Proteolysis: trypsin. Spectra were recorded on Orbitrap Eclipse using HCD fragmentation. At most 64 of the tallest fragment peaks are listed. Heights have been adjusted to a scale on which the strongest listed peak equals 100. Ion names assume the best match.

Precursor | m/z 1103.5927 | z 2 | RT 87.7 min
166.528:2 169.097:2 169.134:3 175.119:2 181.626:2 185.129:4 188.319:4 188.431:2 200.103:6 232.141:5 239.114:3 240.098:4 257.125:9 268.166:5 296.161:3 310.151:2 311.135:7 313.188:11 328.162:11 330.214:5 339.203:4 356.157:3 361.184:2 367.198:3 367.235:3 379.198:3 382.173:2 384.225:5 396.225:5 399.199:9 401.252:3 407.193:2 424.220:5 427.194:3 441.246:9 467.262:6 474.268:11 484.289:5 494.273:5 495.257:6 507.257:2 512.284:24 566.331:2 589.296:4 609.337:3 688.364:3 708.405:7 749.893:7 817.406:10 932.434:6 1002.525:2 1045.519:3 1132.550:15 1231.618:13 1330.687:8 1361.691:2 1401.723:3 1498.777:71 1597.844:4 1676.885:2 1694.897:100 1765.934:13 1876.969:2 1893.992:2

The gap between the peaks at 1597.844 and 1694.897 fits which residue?
The observed gap, 97.053, agrees with the residue mass of proline (P), 97.053.

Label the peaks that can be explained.
internal-AP (169.097), y1 (175.119), b2 (185.129), internal-AQ (200.103), y2 (232.141), internal-QQ (257.125), internal-APV (268.166), b3-NH3 (296.161), b3 (313.188), internal-AQQ (328.162), y3 (361.184), internal-VPAV (367.235), internal-QAPV (396.225), internal-AQQA (399.199), b4-NH3 (424.220), b4 (441.246), y4 (474.268), a5 (484.289), b5-H2O (494.273), b5-NH3 (495.257), b5 (512.284), y5 (589.296), b6 (609.337), y6 (688.364), b7 (708.405), y14^2 (749.893), y7 (817.406), y8 (932.434), y19-H2O^2 (1002.525), y9 (1045.519), y10 (1132.550), y11 (1231.618), y12 (1330.687), y13 (1401.723), y14 (1498.777), y15 (1597.844), y16-H2O (1676.885), y16 (1694.897), y17 (1765.934), y18-NH3 (1876.969), y18 (1893.992)

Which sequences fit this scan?
LAQQAPVPAVVSIDEVDLEGR
Confidence in the match: 0.99
Also possible: -